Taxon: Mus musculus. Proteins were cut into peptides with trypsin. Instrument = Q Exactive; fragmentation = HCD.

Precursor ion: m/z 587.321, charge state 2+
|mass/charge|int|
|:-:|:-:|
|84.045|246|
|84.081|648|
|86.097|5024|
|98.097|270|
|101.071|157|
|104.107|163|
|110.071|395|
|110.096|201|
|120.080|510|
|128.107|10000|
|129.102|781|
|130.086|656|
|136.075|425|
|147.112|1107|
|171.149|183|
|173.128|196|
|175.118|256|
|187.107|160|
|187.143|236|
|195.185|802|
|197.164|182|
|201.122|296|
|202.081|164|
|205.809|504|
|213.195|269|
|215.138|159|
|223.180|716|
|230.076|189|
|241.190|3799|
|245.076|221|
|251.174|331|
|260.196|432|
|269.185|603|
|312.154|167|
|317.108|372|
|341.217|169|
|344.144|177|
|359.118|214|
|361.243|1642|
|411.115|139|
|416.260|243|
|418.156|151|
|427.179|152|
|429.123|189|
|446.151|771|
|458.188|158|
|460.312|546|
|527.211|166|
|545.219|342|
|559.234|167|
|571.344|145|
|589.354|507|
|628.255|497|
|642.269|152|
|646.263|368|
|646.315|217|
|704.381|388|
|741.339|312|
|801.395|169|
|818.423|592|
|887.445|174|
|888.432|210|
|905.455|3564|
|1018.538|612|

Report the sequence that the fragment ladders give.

The precursor has m/z 587.321 and charge 2+, which gives a neutral mass of 1172.627 Da.

y ions, from the C-terminus, starting at water plus a proton (19.018):
y1 147.112: +128.094 = K
y2 260.196: +113.084 = L/I
y3 361.243: +101.047 = T
y4 460.312: +99.069 = V
y5 589.354: +129.042 = E
y6 704.381: +115.027 = D
y7 818.423: +114.042 = N
y8 905.455: +87.032 = S
y9 1018.538: +113.083 = L/I
MH+ - last y ion: 155.10 = L/I with the terminal +42.01

Result: (ac)-LLSNDEVTIK, 1172.629 Da (calculated). These steps cannot tell L from I.

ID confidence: very likely, 85%
Fragment annotation:
mz,ion
84.045,E-H2O immonium
84.081,K-NH3 immonium
86.097,L/I immonium
128.107,a1
129.102,y1-H2O
130.086,y1-NH3
147.112,y1
173.128,internal-LS-CO
187.143,internal-TI-CO
201.122,internal-LS
202.081,internal-SN
215.138,internal-TI
230.076,internal-ND
241.190,a2
245.076,internal-DE
251.174,b2-H2O
260.196,y2
269.185,b2
317.108,internal-SND
344.144,internal-DEV
359.118,internal-NDE
361.243,y3
446.151,internal-SNDE
458.188,internal-NDEV
460.312,y4
571.344,y5-H2O
589.354,y5
704.381,y6
801.395,y7-NH3
818.423,y7
887.445,y8-H2O
888.432,y8-NH3
905.455,y8
1018.538,y9